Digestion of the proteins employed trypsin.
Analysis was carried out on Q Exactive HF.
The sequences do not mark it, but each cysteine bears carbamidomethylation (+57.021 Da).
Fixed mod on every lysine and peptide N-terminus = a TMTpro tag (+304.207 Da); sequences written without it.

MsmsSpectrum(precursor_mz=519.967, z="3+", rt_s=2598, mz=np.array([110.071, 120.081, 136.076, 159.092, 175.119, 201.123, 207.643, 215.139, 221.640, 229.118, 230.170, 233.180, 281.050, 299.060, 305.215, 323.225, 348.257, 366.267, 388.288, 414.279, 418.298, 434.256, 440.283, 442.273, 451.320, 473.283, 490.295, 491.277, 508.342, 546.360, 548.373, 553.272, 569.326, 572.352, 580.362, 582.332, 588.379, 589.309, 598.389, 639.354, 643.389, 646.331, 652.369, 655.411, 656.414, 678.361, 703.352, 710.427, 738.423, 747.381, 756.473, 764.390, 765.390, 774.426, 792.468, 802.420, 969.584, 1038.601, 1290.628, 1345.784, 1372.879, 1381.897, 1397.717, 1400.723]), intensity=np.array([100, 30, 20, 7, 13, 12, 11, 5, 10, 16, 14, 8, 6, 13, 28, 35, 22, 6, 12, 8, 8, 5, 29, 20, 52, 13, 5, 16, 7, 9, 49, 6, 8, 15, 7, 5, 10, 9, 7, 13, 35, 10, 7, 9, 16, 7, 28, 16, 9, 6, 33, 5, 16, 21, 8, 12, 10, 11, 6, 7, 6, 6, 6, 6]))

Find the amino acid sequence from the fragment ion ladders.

From precursor m/z 519.967 and charge 3+, the neutral mass comes to 1556.879 Da.

y series, reading in from the C-terminus, initial value water plus a proton (19.018):
y1 175.119: +156.101 = R
y 473.283: +298.164 = residues left unassigned
y 572.352: +99.069 = V
y 643.389: +71.037 = A
y 756.473: +113.084 = L/I
y 969.584: +213.111 = possibly G + R, or N + V (order not shown)
Whole peptide (MH+) minus the last y ion: 588.30 = possibly H + M(+15.99), after taking off the terminal +304.21 (order not shown)

b ladder, starting at 1.007 for a proton, read from the N-terminus:
b1 442.273: +441.266 = H with the terminal +304.21
b2 589.309: +147.036 = M(+15.99)
b3 646.331: +57.022 = G
b4 703.352: +57.021 = G
b5 802.420: +99.068 = V

The steps fix HM[Oxidation]GGVLAV(298.164 Da)R, where a mass stands for residues that they leave open. L is written for L/I.

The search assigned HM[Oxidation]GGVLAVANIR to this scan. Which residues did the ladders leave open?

298.164 = ANI (calculated 298.164)
Total: 1556.878 Da calculated, 1556.879 Da from the precursor.

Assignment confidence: confident, 99%
Fragment matches:
immonium H: 110.07
y1: 175.12
b1++: 221.64
cleaved tag: 305.22
a1: 414.28
b1: 442.27
y4: 473.28
y5: 572.35
b3-CH4SO: 582.33
b2: 589.31
b4-CH4SO: 639.35
y6: 643.39
b3: 646.33
b4: 703.35
b5-CH4SO: 738.42
y7: 756.47
a5: 774.43
b5: 802.42
y10: 969.58